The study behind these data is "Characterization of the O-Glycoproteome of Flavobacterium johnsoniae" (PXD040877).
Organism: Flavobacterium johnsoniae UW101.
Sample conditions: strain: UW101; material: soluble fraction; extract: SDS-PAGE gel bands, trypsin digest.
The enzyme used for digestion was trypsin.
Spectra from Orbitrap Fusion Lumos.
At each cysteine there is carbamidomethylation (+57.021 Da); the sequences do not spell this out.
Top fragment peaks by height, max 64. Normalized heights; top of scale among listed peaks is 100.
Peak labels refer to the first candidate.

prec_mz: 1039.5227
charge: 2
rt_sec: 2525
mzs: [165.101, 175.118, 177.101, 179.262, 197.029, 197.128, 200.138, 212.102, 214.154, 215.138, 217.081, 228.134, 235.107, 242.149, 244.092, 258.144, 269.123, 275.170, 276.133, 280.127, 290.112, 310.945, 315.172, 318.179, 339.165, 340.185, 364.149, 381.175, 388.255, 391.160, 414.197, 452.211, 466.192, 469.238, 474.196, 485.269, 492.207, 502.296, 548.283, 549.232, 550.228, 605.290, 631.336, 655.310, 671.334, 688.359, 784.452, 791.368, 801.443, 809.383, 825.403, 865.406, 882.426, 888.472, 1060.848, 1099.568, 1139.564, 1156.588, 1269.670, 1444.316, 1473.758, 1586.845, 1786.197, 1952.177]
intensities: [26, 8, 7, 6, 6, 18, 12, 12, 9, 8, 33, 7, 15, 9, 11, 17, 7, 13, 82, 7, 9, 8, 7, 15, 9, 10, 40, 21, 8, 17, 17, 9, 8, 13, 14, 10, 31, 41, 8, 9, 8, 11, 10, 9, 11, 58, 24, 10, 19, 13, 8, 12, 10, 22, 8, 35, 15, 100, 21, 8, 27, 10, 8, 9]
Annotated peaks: 275.170: y2 +QK, 388.255: y3 +L, 502.296: y4 +N, 631.336: y5 +E, 688.359: y6 +G, 801.443: y7 +L, 888.472: y8 +S, 1099.568: y10 +PN, 1156.588: y11 +G, 1269.670: y12 +I, 1473.758: y14 +GF, 1586.845: y15 +I, 217.081: b2 +TD, 364.149: b3 +F, 492.207: b4 +Q, 605.290: b5 +I, 809.383: b7 +GF, 258.144: y2-NH3, 485.269: y4-NH3, 671.334: y6-NH3, 1139.564: y11-NH3, 474.196: b4-H2O, 791.368: b7-H2O, 200.138: NL-CO internal, 212.102: PN internal, 214.154: QI-CO internal, 228.134: NL internal, 242.149: QI internal, 244.092: EN internal, 269.123: GPN internal, 276.133: FQ internal, 318.179: IGF internal, 391.160: DFQ internal, 414.197: LGEN internal, 469.238: PNSLG internal
Plausible peptides:
1. TDFQIGFIGPNSLGENLQK	99%
Molecular formula: C93H144N24O30
Monoisotopic mass: 2077.0480 Da
Intensity explained: 72%
Bonds covered: 14 of 18
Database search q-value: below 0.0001
Measured neutral mass: 2077.031 Da
Residues the ladder does not order: T1-D2, G6-F7, P10-N11, Q18-K19